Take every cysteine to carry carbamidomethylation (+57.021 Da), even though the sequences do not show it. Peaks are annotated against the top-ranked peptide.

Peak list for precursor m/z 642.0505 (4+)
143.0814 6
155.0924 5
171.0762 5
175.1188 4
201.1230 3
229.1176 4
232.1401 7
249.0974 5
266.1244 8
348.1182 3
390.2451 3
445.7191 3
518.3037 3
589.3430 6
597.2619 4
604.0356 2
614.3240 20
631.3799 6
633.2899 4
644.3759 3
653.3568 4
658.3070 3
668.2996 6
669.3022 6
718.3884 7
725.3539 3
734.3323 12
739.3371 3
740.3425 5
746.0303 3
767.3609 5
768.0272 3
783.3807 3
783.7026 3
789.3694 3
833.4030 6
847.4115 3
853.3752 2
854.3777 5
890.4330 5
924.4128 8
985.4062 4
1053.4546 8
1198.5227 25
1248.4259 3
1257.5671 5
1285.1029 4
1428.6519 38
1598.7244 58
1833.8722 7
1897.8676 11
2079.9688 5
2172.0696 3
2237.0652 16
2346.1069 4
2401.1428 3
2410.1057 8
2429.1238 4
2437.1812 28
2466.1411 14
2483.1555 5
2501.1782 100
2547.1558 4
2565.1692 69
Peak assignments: none made
Best hit: unidentified
Neutral mass: 2564.173 Da

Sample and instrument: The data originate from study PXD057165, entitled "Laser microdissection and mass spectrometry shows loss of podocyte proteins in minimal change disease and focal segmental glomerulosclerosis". The sample originates from Homo sapiens. The sample: material: kidney glomeruli (laser-microdissected, FFPE biopsy); clinical group: membranous nephropathy. The enzyme used for digestion was trypsin. Instrument: Q Exactive.